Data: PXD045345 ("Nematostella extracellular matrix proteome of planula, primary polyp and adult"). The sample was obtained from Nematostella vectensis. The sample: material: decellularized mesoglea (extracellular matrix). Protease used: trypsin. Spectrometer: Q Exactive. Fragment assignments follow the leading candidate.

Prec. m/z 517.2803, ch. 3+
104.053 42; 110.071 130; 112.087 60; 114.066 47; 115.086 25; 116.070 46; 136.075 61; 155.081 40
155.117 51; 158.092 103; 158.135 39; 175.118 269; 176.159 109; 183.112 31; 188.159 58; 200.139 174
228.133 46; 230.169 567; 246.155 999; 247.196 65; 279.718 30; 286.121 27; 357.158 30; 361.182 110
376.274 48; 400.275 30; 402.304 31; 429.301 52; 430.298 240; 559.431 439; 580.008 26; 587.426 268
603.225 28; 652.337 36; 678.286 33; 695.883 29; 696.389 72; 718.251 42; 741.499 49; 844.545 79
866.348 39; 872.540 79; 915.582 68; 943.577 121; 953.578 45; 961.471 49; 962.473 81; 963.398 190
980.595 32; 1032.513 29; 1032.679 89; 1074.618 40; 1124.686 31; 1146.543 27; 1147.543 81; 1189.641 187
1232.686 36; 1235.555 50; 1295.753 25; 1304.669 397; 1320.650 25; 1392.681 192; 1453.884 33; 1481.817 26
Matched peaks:
- 175.118: y1
- 246.155: y2
- 361.182: y3
- 678.286: y6
- 866.348: y8
- 963.398: y9
- 587.426: b1
- 741.499: b3
- 872.540: b4
- 943.577: b5
- 1074.618: b6
- 1189.641: b7
- 1304.669: b8
- 158.092: y1-NH3
- 559.431: a1
- 844.545: a4
- 915.582: a5
- 155.081: internal-PG
- 286.121: internal-PGM
- 357.158: internal-PGMA
- 603.225: internal-PGMAMD
- 104.053: imm. M
- 112.087: imm. R-NH3
- 230.169: whole tag
Peptide: [+229.1629]-K[+229.1629]PGMAMDDAR
Certainty: very high
Chemical formula: C59[13C]8H114N16[15N]2O19S2
Calculated mass: 1548.8158 Da
Mass error: +2.1 ppm
Intensity explained: 64%
Bond coverage: 9 of 9
Precursor neutral mass: 1548.819 Da
Order taken from the database: none